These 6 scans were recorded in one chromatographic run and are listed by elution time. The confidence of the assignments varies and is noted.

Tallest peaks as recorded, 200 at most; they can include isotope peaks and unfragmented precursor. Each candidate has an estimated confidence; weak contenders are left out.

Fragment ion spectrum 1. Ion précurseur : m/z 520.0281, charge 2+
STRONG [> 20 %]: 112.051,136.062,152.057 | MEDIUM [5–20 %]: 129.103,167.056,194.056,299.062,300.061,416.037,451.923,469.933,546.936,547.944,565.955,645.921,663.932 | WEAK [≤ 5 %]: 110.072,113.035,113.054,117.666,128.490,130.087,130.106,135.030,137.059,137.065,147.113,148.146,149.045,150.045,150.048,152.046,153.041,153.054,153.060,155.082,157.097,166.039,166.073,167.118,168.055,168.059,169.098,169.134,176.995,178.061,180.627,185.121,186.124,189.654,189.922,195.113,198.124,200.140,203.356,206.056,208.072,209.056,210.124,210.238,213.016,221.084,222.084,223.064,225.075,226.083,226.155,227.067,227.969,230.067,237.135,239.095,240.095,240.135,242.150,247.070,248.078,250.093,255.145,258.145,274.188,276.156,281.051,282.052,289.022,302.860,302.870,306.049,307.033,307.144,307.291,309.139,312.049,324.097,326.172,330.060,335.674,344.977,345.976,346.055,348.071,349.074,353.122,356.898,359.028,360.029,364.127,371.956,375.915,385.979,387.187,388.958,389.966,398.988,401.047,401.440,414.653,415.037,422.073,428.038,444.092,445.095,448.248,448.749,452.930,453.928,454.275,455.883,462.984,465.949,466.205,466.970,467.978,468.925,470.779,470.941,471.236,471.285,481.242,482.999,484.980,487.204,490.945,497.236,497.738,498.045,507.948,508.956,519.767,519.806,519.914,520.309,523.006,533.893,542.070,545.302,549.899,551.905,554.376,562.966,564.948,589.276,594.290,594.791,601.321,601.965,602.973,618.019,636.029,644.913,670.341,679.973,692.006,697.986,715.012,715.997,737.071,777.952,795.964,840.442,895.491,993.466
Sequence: unknown

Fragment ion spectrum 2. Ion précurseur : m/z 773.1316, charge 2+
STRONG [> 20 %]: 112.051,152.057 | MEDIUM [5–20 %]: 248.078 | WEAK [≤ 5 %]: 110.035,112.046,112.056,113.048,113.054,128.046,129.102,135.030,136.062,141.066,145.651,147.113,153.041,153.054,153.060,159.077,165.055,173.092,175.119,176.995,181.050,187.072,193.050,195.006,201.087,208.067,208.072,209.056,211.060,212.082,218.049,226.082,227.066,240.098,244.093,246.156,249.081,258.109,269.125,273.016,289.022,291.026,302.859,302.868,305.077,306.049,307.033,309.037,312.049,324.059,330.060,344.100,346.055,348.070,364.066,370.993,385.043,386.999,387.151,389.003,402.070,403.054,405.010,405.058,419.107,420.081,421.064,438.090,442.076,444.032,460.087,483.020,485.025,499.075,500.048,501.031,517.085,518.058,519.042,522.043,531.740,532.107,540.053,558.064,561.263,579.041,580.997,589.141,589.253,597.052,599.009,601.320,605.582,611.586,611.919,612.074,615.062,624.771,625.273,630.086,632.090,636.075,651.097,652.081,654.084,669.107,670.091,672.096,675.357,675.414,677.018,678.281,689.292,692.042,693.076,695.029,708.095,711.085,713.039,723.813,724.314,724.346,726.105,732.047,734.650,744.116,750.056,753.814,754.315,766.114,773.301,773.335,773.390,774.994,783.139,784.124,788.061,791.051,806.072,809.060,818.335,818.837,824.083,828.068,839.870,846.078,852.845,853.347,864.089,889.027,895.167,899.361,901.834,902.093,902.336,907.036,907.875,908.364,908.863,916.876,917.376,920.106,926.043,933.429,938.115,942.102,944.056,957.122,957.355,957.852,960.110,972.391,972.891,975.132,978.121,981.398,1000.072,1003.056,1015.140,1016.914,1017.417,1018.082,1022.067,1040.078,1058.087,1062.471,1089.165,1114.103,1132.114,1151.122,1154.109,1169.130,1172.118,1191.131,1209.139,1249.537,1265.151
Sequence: not identified

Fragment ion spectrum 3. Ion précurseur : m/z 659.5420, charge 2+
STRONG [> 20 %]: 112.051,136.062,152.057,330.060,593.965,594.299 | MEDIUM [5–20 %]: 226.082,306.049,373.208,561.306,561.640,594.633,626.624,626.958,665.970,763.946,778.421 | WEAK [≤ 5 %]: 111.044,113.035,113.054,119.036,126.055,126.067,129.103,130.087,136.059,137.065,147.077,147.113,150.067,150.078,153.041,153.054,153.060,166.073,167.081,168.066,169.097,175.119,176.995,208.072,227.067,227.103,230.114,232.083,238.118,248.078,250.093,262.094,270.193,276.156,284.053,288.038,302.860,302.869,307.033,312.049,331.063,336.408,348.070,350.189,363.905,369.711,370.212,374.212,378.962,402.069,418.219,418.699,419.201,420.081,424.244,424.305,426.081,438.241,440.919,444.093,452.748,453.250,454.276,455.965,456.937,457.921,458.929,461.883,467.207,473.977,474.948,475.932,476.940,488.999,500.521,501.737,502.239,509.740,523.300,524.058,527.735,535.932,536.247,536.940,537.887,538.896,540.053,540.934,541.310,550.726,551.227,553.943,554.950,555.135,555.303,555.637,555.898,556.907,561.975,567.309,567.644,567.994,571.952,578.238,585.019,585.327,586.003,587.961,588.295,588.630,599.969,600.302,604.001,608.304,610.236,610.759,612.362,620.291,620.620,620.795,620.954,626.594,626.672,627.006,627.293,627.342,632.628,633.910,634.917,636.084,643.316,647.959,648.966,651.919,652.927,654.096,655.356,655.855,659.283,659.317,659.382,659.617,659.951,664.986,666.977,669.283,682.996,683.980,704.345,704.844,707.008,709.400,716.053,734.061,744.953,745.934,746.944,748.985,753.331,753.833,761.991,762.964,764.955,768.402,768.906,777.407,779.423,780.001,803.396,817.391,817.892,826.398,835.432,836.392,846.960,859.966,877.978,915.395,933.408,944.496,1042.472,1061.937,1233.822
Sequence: unidentified

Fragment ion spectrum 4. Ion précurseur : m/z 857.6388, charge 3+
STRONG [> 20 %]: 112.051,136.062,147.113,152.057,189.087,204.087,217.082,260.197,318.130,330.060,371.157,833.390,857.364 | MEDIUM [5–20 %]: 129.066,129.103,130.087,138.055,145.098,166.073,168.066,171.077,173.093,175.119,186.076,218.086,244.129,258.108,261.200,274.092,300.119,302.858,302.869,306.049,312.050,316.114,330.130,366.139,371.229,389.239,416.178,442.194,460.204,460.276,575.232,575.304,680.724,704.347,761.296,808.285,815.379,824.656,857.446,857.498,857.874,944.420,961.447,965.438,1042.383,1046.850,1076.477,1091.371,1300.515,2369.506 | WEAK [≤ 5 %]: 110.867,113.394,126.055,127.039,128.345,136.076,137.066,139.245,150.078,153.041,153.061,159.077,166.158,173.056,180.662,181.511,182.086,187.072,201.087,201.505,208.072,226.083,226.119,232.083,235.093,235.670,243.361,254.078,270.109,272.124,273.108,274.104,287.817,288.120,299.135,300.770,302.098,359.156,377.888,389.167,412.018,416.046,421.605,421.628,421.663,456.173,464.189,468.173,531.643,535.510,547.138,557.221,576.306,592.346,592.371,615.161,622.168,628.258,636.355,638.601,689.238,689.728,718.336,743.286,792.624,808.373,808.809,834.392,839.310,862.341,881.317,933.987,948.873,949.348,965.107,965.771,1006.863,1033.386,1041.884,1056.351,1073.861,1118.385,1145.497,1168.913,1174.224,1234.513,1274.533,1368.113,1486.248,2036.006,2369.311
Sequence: no peptide assigned

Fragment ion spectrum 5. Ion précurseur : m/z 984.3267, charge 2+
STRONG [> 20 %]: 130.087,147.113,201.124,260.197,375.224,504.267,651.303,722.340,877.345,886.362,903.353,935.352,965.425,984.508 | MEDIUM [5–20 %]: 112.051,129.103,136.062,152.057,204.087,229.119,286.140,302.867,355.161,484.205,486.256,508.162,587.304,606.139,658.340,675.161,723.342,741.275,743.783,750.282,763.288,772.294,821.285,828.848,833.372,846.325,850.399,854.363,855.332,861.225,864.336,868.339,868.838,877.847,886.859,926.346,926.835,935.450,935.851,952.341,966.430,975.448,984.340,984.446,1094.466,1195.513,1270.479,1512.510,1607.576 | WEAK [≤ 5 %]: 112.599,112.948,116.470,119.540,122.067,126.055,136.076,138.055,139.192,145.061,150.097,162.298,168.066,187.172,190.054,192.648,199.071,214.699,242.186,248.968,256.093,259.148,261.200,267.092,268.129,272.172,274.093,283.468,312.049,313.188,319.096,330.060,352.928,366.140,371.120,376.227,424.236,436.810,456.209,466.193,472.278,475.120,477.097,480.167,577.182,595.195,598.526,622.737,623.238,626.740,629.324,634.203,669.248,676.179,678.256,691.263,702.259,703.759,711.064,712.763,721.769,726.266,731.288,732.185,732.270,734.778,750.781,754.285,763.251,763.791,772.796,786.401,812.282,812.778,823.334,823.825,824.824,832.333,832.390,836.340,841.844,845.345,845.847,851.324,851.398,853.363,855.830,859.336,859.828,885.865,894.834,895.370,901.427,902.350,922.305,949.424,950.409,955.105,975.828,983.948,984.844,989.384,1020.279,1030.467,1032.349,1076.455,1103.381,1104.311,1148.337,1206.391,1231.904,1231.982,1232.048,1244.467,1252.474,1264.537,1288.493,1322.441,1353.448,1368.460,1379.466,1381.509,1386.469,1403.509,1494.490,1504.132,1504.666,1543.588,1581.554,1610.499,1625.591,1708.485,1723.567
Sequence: no reliable match

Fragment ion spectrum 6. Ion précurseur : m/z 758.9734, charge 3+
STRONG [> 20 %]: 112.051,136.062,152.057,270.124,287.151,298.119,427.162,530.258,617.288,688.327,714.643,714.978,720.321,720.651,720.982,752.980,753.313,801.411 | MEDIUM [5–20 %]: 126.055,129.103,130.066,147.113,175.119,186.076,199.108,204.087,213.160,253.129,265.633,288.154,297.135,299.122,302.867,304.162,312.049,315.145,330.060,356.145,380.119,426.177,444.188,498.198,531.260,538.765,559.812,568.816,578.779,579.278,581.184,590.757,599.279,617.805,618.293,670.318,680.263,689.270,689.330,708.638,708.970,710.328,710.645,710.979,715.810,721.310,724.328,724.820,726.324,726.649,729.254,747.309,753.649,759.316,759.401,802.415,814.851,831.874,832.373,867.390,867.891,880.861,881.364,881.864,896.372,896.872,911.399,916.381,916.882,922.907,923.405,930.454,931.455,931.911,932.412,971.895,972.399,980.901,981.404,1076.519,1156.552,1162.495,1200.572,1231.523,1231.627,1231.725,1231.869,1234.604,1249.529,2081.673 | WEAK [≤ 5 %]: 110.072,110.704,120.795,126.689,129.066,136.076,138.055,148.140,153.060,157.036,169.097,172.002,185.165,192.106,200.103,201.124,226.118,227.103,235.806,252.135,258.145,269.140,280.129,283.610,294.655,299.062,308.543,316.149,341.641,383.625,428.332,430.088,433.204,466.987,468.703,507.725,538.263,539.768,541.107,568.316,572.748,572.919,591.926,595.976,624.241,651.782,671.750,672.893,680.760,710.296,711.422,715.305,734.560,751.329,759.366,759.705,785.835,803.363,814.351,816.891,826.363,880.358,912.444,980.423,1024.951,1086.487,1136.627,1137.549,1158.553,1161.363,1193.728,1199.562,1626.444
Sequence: unassigned

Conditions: Species sampled: Homo sapiens. Conditions of this sample: material: brain tissue, entorhinal cortex; clinical group: Alzheimer's disease (Braak stage III-IV); extract: Fe(III)-IMAC phosphopeptide enrichment. Protease: trypsin. Data were collected with HCD fragmentation on Q Exactive HF.